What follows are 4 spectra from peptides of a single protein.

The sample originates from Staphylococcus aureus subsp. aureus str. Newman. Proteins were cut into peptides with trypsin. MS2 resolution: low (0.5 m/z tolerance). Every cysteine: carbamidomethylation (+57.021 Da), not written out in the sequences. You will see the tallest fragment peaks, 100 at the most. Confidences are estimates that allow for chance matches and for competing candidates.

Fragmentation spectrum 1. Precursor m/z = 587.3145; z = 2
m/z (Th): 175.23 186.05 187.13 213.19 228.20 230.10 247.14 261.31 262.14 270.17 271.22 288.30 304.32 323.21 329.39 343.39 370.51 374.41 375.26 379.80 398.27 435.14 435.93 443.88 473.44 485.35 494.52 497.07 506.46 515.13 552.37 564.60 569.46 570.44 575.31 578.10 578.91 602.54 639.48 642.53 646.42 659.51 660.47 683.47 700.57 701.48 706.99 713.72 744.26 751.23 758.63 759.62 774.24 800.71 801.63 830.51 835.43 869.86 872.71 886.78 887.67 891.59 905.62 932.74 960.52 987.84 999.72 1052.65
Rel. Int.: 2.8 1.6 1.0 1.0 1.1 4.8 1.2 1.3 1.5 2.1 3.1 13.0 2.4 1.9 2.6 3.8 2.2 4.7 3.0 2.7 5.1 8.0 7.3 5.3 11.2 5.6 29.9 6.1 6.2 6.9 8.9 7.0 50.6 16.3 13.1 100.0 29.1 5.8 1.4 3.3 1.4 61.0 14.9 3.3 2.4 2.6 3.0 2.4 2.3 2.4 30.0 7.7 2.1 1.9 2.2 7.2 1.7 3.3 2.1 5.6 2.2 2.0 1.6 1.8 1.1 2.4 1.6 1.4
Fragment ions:
* 175.23 = y1
* 270.17 = b3-H2O
* 288.30 = b3
* 374.41 = y3
* 398.27 = b4-H2O
* 443.88 = y8 2+
* 473.44 = y4
* 494.52 = y9 2+
* 578.10 = parent-H2O 2+
* 602.54 = y5
* 642.53 = y6-NH3
* 659.51 = y6
* 660.47 = y6 13C
* 683.47 = b7-H2O
* 701.48 = b7
* 758.63 = y7
* 759.62 = y7 13C
* 886.78 = y8
* 887.67 = y8 13C
* 987.84 = y9
Sequences that fit: {"GETQVGEVAKR": 0.99}

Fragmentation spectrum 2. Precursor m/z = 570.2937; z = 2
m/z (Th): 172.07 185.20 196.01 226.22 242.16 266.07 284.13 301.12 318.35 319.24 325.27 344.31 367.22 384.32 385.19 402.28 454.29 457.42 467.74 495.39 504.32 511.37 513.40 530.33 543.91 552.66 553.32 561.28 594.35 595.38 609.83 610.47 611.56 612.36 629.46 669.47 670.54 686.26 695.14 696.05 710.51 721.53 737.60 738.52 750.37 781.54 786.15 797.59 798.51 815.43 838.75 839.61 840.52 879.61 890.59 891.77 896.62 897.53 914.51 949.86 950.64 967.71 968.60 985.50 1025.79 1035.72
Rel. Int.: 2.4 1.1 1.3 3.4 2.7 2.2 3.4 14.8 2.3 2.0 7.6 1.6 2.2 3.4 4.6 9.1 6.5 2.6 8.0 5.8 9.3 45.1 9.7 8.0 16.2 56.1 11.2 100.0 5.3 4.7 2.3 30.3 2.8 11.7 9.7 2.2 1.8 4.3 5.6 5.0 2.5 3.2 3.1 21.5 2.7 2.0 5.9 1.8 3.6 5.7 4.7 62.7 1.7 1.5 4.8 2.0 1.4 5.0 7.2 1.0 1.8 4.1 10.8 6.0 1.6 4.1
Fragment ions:
* 172.07 = b2
* 226.22 = y2
* 284.13 = b3-NH3
* 301.12 = b3
* 325.27 = y3
* 384.32 = b4-H2O
* 385.19 = b4-NH3
* 402.28 = b4
* 454.29 = y4
* 504.32 = y10-H2O 2+
* 511.37 = y5
* 513.40 = y10 2+
* 530.33 = b5
* 561.28 = parent-H2O 2+
* 610.47 = y6
* 611.56 = y6 13C
* 612.36 = b6-NH3
* 629.46 = b6
* 669.47 = b7-NH3
* 686.26 = b7
* 721.53 = y7-NH3
* 738.52 = y7
* 798.51 = b8-NH3
* 815.43 = b8
* 839.61 = y8
* 840.52 = y8 13C
* 897.53 = b9-NH3
* 914.51 = b9
* 968.60 = y9
* 985.50 = b10
Sequences that fit: {"NGETQVGEVAK[Label:13C(6)15N(2)]": 0.99}

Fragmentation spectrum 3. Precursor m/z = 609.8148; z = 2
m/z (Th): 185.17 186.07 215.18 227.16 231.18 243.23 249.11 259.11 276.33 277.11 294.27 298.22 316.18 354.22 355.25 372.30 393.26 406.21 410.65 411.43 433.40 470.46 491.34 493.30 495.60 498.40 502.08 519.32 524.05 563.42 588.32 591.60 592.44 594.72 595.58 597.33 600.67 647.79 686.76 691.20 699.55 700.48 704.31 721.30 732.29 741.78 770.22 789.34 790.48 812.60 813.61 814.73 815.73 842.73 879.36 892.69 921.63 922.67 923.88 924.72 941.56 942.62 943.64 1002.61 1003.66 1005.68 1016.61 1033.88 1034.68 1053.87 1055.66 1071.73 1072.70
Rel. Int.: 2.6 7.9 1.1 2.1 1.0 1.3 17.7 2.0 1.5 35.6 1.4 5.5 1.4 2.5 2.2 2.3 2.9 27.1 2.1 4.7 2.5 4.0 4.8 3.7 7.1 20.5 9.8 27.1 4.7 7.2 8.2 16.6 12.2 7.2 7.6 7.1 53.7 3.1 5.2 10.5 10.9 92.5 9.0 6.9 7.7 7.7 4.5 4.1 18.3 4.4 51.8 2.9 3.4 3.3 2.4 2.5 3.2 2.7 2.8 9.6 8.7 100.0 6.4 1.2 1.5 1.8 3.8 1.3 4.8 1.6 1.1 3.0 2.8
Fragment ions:
* 185.17 = y1
* 249.11 = a2
* 259.11 = b2-H2O
* 277.11 = b2
* 393.26 = y3-H2O
* 406.21 = b3
* 411.43 = y3
* 491.34 = a4
* 498.40 = y4
* 519.32 = b4
* 588.32 = b5-H2O
* 600.67 = parent-H2O 2+
* 700.48 = y6
* 704.31 = b6-NH3
* 721.30 = b6
* 790.48 = b7-H2O
* 813.61 = y7
* 814.73 = y7 13C
* 921.63 = b8
* 942.62 = y8
* 943.64 = y8 13C
* 1016.61 = b9-H2O
* 1034.68 = b9
* 1071.73 = y9
Sequences that fit: {"FEELSDSLIR[Label:13C(6)15N(4)]": 0.99}

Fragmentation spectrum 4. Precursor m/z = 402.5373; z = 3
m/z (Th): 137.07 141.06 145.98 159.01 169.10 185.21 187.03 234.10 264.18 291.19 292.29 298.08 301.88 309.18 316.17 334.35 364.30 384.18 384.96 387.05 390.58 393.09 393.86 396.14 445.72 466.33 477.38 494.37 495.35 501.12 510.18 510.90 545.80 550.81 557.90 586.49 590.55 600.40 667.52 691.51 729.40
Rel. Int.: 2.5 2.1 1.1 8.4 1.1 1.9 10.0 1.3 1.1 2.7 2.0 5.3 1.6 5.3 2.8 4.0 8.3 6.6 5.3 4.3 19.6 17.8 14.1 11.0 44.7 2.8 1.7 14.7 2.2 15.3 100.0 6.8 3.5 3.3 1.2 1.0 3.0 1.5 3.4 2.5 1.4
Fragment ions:
* 137.07 = y1-H2O
* 159.01 = a2
* 187.03 = b2
* 291.19 = y2
* 298.08 = b3-H2O
* 316.17 = b3
* 364.30 = y10 3+
* 396.14 = y7 2+
* 445.72 = y8 2+
* 501.12 = y9-H2O 2+ or a5
* 510.18 = y9 2+
* 545.80 = y10 2+
Sequences that fit: {"DAEVNAEADK[Label:13C(6)15N(2)]K[Label:13C(6)15N(2)]": 0.99}

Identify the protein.
Chaperone protein DnaK (dnaK, A6QHC3).

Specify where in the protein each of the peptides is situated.
NGETQVGEVAK (44-54), GETQVGEVAKR (45-55), FEELSDSLIR (275-284), DAEVNAEADKK (488-498).

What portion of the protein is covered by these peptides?
They account for 33 of the protein's 610 residues (5%).